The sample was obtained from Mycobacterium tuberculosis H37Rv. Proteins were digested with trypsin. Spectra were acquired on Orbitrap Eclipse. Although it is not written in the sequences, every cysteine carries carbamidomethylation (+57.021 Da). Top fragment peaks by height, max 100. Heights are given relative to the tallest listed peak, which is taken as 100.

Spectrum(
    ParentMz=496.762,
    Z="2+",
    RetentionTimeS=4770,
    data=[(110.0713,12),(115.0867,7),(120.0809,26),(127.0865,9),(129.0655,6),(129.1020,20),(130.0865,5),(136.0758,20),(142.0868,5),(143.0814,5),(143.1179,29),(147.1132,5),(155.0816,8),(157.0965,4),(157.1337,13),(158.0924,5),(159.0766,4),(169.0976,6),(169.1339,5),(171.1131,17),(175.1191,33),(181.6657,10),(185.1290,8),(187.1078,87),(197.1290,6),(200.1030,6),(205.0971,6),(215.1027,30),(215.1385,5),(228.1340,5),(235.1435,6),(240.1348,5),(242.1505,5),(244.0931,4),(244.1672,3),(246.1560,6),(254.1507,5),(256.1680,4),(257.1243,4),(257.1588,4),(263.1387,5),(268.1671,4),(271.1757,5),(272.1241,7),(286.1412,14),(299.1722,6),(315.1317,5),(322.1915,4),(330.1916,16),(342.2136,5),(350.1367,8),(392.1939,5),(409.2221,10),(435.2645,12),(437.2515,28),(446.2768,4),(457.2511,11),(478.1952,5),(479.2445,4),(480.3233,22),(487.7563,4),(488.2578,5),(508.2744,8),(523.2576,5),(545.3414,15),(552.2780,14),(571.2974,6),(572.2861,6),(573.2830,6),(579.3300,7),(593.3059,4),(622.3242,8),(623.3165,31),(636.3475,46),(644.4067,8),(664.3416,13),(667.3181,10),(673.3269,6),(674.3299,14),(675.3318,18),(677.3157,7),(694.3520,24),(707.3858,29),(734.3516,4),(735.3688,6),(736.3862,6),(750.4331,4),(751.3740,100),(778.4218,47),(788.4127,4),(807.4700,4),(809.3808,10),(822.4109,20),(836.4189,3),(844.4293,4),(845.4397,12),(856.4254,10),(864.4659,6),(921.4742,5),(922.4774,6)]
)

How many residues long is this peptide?
10 residues long.

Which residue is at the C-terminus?
The residue is arginine (R).

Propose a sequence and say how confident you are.
AGLGAADYVR
Confidence: 0.99
Next best: none found

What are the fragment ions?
{"129.0655": "b2", "136.0758": "Y immonium", "158.0924": "y1-17", "175.1191": "y1", "200.1030": "internal-GAA", "228.1340": "internal-GLG", "242.1505": "b3", "257.1588": "y2-17", "271.1757": "a4", "299.1722": "b4", "315.1317": "internal-GAAD", "350.1367": "internal-ADY", "437.2515": "y3", "487.7563": "prec-18^2+", "552.2780": "y4", "623.3165": "y5", "694.3520": "y6", "734.3516": "y7-17", "751.3740": "y7", "864.4659": "y8", "921.4742": "y9"}

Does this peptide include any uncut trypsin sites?
Missed cleavages: none.

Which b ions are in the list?
b2, b3 and b4.